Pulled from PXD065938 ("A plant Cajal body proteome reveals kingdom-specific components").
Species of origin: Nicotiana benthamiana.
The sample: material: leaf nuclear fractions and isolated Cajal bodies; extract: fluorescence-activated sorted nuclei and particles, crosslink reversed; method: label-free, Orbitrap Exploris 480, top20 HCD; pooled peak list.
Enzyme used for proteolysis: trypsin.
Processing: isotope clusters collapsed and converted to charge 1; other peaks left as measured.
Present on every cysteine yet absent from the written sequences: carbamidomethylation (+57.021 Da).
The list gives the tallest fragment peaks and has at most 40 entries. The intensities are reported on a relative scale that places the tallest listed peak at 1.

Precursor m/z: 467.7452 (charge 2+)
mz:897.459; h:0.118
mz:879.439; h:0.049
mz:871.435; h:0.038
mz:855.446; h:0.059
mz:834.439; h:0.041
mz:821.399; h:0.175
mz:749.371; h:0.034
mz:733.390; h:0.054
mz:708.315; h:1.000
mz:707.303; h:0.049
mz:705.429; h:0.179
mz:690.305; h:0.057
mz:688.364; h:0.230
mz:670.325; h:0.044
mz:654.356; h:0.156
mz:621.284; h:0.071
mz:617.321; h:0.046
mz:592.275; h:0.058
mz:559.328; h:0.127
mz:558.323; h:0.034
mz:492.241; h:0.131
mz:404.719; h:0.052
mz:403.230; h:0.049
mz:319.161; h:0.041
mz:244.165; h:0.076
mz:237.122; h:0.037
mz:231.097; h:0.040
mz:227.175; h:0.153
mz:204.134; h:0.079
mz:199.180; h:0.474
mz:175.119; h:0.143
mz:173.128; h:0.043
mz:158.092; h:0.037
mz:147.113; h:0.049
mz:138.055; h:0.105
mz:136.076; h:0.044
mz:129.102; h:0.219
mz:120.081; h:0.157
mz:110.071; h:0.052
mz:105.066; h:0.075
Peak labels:
708.315 → y6
199.180 → a2
821.399 → y7
227.175 → b2
175.119 → y1
492.241 → y4
621.284 → y5
690.305 → y6-H2O
231.097 → internal TE
158.092 → y1-NH3
Proposed peptides:
#1 LLSESTER: 99%
Chemical formula: C38H67N11O16
Calculated mass: 933.4767 Da
Precursor error: -0.9 ppm
Intensity explained: 49%
Bonds covered: 5 of 7
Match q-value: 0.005